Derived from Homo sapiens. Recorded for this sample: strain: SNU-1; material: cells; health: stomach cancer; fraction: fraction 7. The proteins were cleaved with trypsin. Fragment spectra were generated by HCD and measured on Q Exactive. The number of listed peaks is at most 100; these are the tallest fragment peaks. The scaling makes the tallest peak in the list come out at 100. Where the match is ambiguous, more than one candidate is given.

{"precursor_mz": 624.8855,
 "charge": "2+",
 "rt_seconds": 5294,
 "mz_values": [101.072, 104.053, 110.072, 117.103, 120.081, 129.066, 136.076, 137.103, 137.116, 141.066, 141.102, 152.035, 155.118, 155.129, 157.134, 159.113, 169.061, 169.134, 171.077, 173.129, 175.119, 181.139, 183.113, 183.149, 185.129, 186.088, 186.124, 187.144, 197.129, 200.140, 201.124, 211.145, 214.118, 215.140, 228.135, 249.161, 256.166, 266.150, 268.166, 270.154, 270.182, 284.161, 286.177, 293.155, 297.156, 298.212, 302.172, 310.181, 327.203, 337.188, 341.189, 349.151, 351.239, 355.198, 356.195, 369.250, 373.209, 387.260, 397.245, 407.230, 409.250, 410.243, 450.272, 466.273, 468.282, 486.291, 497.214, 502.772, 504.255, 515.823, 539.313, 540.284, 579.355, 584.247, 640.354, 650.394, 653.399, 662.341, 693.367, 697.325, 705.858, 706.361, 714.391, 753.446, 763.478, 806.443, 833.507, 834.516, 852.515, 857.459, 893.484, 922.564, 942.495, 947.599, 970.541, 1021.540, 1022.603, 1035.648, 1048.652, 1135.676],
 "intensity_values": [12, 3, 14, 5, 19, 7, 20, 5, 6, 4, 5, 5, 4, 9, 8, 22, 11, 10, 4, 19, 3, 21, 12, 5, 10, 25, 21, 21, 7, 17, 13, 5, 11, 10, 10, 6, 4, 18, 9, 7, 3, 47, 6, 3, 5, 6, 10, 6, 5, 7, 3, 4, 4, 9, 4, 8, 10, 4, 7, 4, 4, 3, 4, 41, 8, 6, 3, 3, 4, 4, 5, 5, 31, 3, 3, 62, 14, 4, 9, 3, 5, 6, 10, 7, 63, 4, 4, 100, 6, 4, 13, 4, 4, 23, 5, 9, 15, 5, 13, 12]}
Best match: LSTIALALGVER[Label:13C(6)] - firm, 99%
Modified residues: a heavy SILAC label on R12
Precursor mass error: +1.6 ppm
Intensity explained: 55%
Bonds covered: 11 of 11
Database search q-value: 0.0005
Order taken from the database: none
Interpreted peaks: {"181.139": "y1", "310.181": "y2", "409.250": "y3", "466.273": "y4", "579.355": "y5", "650.394": "y6", "763.478": "y7", "834.516": "y8", "947.599": "y9", "1048.652": "y10", "1135.676": "y11", "201.124": "b2", "302.172": "b3", "486.291": "b5", "293.155": "y2-NH3", "515.823": "y10-H2O^2+", "183.113": "b2-H2O", "284.161": "b3-H2O", "397.245": "b4-H2O", "468.282": "b5-H2O", "173.129": "a2", "157.134": "internal IA-CO", "185.129": "internal IA", "187.144": "internal TI-CO", "197.129": "internal TI-H2O", "215.140": "internal TI", "256.166": "internal ALA", "268.166": "internal TIA-H2O", "270.182": "internal LGV", "286.177": "internal TIA", "298.212": "internal IAL", "369.250": "internal IALA", "373.209": "internal STIA"}